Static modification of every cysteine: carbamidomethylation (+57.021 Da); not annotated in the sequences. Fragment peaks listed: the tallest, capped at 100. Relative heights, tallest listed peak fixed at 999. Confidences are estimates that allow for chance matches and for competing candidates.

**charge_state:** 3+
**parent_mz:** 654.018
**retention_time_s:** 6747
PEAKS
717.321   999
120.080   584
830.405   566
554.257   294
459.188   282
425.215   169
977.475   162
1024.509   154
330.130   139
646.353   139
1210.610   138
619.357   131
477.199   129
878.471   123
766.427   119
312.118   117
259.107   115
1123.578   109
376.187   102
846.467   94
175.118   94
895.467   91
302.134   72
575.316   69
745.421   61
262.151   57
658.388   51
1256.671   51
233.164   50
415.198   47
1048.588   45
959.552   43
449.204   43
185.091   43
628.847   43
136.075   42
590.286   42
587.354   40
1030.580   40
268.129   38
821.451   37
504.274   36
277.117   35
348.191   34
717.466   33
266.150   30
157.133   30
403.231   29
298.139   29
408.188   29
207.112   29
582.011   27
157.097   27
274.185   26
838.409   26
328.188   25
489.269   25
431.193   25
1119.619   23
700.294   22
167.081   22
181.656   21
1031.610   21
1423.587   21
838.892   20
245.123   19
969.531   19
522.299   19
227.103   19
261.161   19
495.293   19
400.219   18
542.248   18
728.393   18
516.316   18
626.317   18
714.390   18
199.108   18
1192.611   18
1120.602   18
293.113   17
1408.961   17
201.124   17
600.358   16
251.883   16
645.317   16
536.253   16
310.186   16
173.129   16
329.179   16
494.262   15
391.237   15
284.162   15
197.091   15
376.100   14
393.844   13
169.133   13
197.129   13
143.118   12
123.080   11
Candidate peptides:
1) (ac)-SFVITNPEALTVAATEVR [high]
Modified residues: acetylation on the N-terminus; Bonds covered: 14 of 17; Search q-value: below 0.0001; From protein: PE-PGRS family protein PE25 (PE25, I6X486); Location: 2-19; Measured neutral mass: 1959.032 Da; Order taken from the database: S1-F2, T5-N6, P7-E8
What each peak is: imm. F = 120.080; y1 = 175.118; b2-H2O = 259.107; y2 = 274.185; b2 = 277.117; int. PEA = 298.139; int. ATE = 302.134; a3 = 348.191; b3 = 376.187; y3 = 403.231; b4 = 489.269; y4 = 504.274; y5 = 575.316; y12++ = 628.847; y6 = 646.353; y7-NH3 = 728.393; y7 = 745.421; y8 = 846.467; y9 = 959.552; y10 = 1030.580; y12 = 1256.671
Likely interfering peptide: TGAVALGSAIAGIGYAALVER, charge 3, m/z 654.03; its peaks: b4 = 329.179; b5 = 400.219; y4 = 516.316; y5 = 587.354; y6 = 658.388; y7 = 821.451; y8 = 878.471; b12 = 969.531; y11 = 1119.619

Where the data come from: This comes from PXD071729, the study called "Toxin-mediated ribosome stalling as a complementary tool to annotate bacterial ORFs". The origin of the sample is Mycobacterium tuberculosis H37Rv. The proteins were cleaved with trypsin. The instrument in this experiment was Orbitrap Eclipse.